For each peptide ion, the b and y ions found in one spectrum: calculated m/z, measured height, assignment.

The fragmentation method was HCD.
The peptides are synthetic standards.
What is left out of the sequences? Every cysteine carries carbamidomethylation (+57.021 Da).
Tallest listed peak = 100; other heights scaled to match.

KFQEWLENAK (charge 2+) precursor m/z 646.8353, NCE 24
147.113 21 y1+
218.150 13 y2+
276.171 26 b2+
332.193 29 y3+
404.229 15 b3+
461.235 22 y4+
509.254 3 y8++
533.272 20 b4+
538.264 3 b8++
573.783 9 b9++
574.320 23 y5+
582.788 17 y9++
719.351 12 b5+
760.399 40 y6+
832.435 18 b6+
889.441 40 y7+
961.478 28 b7+
1017.500 62 y8+
1075.521 11 b8+
1146.558 21 b9+
1164.568 100 y9+

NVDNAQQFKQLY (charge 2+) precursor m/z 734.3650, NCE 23
182.081 22 y1+
214.119 54 b2+
295.165 38 y2+
329.146 9 b3+
423.224 11 y3+
443.188 14 b4+
514.226 16 b5+
523.257 8 b9++
551.319 36 y4+
587.286 80 b10++
627.809 14 y10++
642.284 13 b6+
643.828 100 b11++
677.344 14 y11++
698.387 27 y5+
770.343 15 b7+
826.446 20 y6+
917.411 20 b8+
954.504 17 y7+
1025.542 21 y8+
1045.506 28 b9+
1139.584 13 y9+
1173.565 38 b10+
1254.611 87 y10+
1286.649 7 b11+

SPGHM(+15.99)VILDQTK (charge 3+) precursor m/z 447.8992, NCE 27
147.113 4 y1+
185.092 6 b2+
248.160 10 y2+
263.608 6 b5++
302.669 4 y5++
313.142 14 b6++
369.684 6 b7++
376.219 10 y3+
379.172 4 b4+
482.263 1 y8++
491.246 35 y4+
526.208 7 b5+
550.792 5 y9++
579.303 18 y10++
604.330 100 y5+
625.276 37 b6+
627.829 21 y11++
717.414 23 y6+
738.360 7 b7+
816.483 6 y7+
963.518 4 y8+

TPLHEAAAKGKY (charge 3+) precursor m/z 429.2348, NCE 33
182.081 14 y1+
199.108 12 b2+
225.129 3 b4++
283.668 5 y5++
289.650 5 b5++
310.176 13 y2+
312.192 2 b3+
319.187 5 y6++
325.169 3 b6++
354.706 6 y7++
367.198 26 y3+
419.227 2 y8++
449.251 8 b4+
487.756 100 y9++
488.764 8 b10++
495.293 25 y4+
544.298 35 y10++
552.812 3 b11++
566.330 19 y5+
578.293 7 b5+
592.825 17 y11++
637.367 17 y6+
649.330 7 b6+
708.404 25 y7+
720.367 5 b7+
791.405 2 b8+
837.446 29 y8+
974.505 7 y9+

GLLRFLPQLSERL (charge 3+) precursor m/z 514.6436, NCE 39
132.102 1 y1+
171.113 6 b2+
220.653 2 b4++
284.197 3 b3+
288.203 13 y2+
294.187 3 b5++
350.729 3 b6++
399.255 5 b7++
417.246 11 y3+
421.740 7 y7++
440.298 43 b4+
504.278 100 y4+
587.366 39 b5+
617.362 70 y5+
629.867 12 y10++
686.409 11 y11++
700.450 66 b6+
745.420 24 y6+
842.473 22 y7+
925.562 16 b8+

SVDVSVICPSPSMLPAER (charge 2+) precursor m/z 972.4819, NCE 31
175.119 8 y1+
187.108 19 b2+
302.135 48 b3+
401.203 15 b4+
472.251 29 y4+
488.235 9 b5+
542.776 2 y10++
585.336 6 y5+
587.304 7 b6+
622.792 5 y11++
700.388 3 b7+
716.376 2 y6+
900.461 17 y8+
987.493 7 y9+
1084.546 100 y10+
1244.576 84 y11+
1357.660 53 y12+
1456.729 10 y13+
1543.761 18 y14+

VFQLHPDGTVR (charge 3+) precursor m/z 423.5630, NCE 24
175.119 4 y1+
247.144 9 b2+
322.672 10 y6++
375.203 3 b3+
391.201 23 y7++
432.257 8 y4+
447.743 12 y8++
511.773 30 y9++
547.283 3 y5+
585.307 100 y10++
644.336 57 y6+
781.395 13 y7+
894.479 5 y8+

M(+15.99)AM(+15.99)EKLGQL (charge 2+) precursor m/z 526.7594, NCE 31
132.102 81 y1+
219.080 90 b2+
260.160 21 y2+
317.182 13 y3+
366.115 40 b3+
417.723 27 y7++
430.266 15 y4+
453.242 22 y8++
461.212 35 b8++
495.158 27 b4+
558.361 36 y5+
623.253 12 b5+
687.404 63 y6+
736.337 25 b6+
793.358 35 b7+
834.439 100 y7+
905.476 31 y8+
921.417 29 b8+

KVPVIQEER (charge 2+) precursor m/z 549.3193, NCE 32
175.119 3 y1+
228.171 9 b2+
304.162 5 y2+
433.204 2 y3+
435.738 55 y7++
485.272 2 y8++
561.263 8 y4+
674.347 27 y5+
773.415 9 y6+
870.468 100 y7+
969.536 5 y8+

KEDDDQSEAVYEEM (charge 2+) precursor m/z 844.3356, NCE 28
150.058 32 y1+
279.101 27 y2+
408.144 8 y3+
488.199 3 b4+
509.702 12 b9++
559.236 14 b10++
571.207 18 y4+
603.226 5 b5+
640.768 4 b11++
670.275 4 y5+
731.284 9 b6+
818.316 5 b7+
947.359 22 b8+
1018.396 45 b9+
1117.464 100 b10+
1280.528 18 b11+
1409.570 11 b12+

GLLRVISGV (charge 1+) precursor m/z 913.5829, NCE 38
118.086 2 y1+
171.113 36 b2+
175.108 4 y2+
262.140 16 y3+
284.197 53 b3+
375.224 2 y4+
440.298 100 b4+
539.366 18 b5+
630.393 11 y6+
652.450 9 b6+
739.482 7 b7+
743.477 7 y7+
796.504 16 b8+